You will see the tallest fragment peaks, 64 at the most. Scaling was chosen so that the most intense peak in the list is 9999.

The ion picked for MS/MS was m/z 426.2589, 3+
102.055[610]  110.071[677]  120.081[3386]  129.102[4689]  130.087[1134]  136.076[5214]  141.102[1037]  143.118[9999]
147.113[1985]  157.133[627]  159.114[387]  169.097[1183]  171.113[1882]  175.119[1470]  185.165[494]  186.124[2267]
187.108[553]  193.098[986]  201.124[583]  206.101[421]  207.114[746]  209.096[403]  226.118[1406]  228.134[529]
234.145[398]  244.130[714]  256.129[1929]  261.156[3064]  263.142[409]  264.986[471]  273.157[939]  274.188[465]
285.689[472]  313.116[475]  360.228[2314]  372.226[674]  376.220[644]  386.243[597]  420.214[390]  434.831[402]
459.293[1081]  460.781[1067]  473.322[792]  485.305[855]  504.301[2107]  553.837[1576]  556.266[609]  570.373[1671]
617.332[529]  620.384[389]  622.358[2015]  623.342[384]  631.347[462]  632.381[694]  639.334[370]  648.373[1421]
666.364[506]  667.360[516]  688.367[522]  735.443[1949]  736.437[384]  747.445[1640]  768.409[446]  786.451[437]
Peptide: GLVSK(cam)IYVVNK
Probability correct: 75%
Annotation: 129.102 [y1-H2O] | 130.087 [y1-NH3] | 136.076 [imm. Y] | 143.118 [a2] | 147.113 [y1] | 159.114 [VS-CO internal] | 169.097 [VS-H2O internal] | 171.113 [b2] | 187.108 [VS internal] | 244.130 [y2-NH3] | 261.156 [y2] | 263.142 [YV internal] | 273.157 [SK(cam) internal] | 360.228 [y3] | 372.226 [VSK(cam) internal] | 386.243 [SK(cam)I internal] | 459.293 [y4] | 460.781 [y7^2+] | 504.301 [y8^2+] | 553.837 [y9^2+] | 622.358 [y5] | 735.443 [y6]

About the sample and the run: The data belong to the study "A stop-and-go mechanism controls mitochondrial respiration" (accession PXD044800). Material from Saccharomyces cerevisiae was analysed. Recorded for this sample: material: mitochondria. Proteins were proteolysed with trypsin. The measurements were made on Orbitrap Exploris 480.